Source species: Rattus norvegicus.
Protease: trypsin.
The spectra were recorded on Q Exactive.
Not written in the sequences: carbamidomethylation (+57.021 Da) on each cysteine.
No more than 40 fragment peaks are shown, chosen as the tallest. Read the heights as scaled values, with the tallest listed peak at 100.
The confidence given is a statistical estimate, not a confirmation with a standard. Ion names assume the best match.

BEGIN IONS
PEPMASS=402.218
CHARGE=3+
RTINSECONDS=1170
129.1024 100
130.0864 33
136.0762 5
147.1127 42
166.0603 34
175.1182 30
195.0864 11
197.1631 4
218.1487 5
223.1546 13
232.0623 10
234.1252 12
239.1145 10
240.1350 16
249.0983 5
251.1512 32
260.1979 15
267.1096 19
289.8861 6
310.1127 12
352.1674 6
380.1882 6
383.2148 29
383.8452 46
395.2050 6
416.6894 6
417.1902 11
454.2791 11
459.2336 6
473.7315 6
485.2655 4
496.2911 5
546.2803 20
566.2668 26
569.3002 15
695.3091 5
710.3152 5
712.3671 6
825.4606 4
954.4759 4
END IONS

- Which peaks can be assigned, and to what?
  y_1 +K = 147.1127 | y_2 +I = 260.1979 | y_4 +GH = 454.2791 | y_5 +D = 569.3002 | y_7 +KQ = 825.4606 | y_9++ +HE = 546.2803 | b_2 +IH = 251.1512 | b_3 +E = 380.1882 | y_1-H2O = 129.1024 | y_1-NH3 = 130.0864 | a_2 = 223.1546 | internal DGH = 310.1127 | internal HEK = 395.2050

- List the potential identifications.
  IHEKQDGHIK
Posterior probability: 0.99

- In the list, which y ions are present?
  y1, y2, y4, y5, y7 and y9.

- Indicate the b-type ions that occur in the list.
  b2 and b3.

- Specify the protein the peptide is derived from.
  Signal peptidase complex catalytic subunit SEC11A (Sec11a, P42667), residues 101 to 110 (shared; other genes: 1).